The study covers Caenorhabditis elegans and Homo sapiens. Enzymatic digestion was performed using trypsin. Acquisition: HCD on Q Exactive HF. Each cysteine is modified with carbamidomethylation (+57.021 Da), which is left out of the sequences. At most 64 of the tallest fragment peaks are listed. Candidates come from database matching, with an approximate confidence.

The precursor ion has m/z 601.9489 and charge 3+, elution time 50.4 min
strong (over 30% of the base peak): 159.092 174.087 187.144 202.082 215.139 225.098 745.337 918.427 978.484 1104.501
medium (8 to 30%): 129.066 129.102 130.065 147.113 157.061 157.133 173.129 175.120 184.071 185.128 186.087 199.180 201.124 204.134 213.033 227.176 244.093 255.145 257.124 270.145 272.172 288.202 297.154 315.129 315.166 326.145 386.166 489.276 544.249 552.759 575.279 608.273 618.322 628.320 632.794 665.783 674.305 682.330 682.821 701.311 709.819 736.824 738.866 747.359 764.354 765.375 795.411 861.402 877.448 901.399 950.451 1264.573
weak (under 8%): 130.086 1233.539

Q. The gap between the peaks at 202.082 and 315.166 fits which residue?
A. The gap is 113.084, which matches leucine or isoleucine (L/I), residue mass 113.084.

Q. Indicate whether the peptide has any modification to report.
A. Negative.

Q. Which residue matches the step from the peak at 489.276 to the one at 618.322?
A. gap=129.046; residue=glutamate (E); residue mass=129.043

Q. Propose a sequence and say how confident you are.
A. NSLAANEWGNEEREGK, probability 99%

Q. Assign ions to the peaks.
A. 918.43 is y8, 174.09 is a2, 202.08 is b2, 1104.50 is y9, 745.34 is y13(2+), 159.09 is W immonium, 315.17 is b3, 129.10 is y1-H2O, 709.82 is y12(2+), 315.13 is internal-ANE, 297.15 is b3-H2O, 618.32 is y5, 674.31 is y11(2+), 147.11 is y1, 861.40 is y7, 747.36 is y6, 386.17 is internal-AANE, 552.76 is y9(2+), 544.25 is y9-NH3(2+), 184.07 is b2-H2O, 901.40 is y8-NH3, 608.27 is y10-H2O(2+), 257.12 is internal-AAN, 204.13 is y2, 489.28 is y4, 701.31 is y12-NH3(2+), 736.82 is y13-NH3(2+), 665.78 is y11-NH3(2+), 130.09 is y1-NH3, 1233.54 is y10

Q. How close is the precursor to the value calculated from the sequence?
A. The theoretical value, m/z 601.9467, yields a relative error of +3.6 ppm.

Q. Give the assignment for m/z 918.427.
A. It is y8 at m/z 918.427: the last 8 residues (GNEEREGK), charge 1+.